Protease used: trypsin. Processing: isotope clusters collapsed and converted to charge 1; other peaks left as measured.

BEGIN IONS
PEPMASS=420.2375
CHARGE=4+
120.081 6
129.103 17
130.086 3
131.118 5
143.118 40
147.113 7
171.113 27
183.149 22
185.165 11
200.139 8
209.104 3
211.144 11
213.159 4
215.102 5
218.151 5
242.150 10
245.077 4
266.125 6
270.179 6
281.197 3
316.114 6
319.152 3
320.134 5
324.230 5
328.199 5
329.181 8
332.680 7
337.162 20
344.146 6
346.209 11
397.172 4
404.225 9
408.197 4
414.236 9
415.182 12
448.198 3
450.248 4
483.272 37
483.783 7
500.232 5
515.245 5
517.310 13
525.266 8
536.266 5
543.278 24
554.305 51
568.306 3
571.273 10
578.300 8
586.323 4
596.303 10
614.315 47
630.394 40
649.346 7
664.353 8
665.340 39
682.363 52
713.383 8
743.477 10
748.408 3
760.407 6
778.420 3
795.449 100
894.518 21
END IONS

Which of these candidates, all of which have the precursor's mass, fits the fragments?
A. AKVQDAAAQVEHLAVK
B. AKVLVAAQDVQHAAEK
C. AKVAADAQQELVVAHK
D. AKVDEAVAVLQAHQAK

Answer: D
b and y ions matched in the spectrum: 2 for A, 2 for B, 2 for C and 13 for D.

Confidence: 0.99
Fragment annotation:
147.113,y1
218.151,y2
346.209,y3
483.272,y4
554.305,y5
682.363,y6
795.449,y7
894.518,y8
200.139,b2
414.236,b4
543.278,b5
614.315,b6
713.383,b7
129.103,y1-18
130.086,y1-17
328.199,y3-18
329.181,y3-17
665.340,y6-17
778.420,y7-17
281.197,b3-18
525.266,b5-18
596.303,b6-18
586.323,a6
143.118,int AV-28
171.113,int AV
185.165,int VL-28
209.104,int AH
213.159,int VL
215.102,int VD
242.150,int LQ
245.077,int DE
266.125,int HQ
316.114,int DEA
337.162,int QAH
344.146,int VDE
408.197,int AHQA
415.182,int VDEA
450.248,int LQAH